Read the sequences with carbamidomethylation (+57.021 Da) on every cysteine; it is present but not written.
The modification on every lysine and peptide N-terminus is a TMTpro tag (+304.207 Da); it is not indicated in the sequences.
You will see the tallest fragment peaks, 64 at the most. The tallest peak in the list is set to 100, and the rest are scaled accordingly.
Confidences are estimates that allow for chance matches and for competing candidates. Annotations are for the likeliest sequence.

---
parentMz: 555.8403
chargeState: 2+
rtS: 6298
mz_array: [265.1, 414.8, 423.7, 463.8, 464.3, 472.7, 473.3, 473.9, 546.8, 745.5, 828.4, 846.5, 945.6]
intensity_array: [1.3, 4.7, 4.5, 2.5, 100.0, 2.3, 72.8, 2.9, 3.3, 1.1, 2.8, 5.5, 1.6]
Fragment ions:
- y2, 265.1
- parent-H2O^2, 546.8
- b4, 745.5
- b5-H2O, 828.4
- b5, 846.5
- b6, 945.6
Plausible peptides:
#1 LVDLTVF (0.90)
Molecular formula: C47[13C]7H88N8[15N]2O14
Error: +0.3 ppm
Explained intensity: 8%
Backbone bonds with an ion: 3 of 6
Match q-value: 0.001
Order not shown by the fragments: L1-L4

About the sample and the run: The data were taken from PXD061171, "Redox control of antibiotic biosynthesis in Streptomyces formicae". Organism(s): Streptomyces formicae. Conditions of this sample: material: whole-cell biomass; medium: SFM agar; time: 5 days growth. Protease used: trypsin. Acquired on Orbitrap Eclipse with CID. Low-resolution MS/MS; allow 0.5 m/z on fragment masses.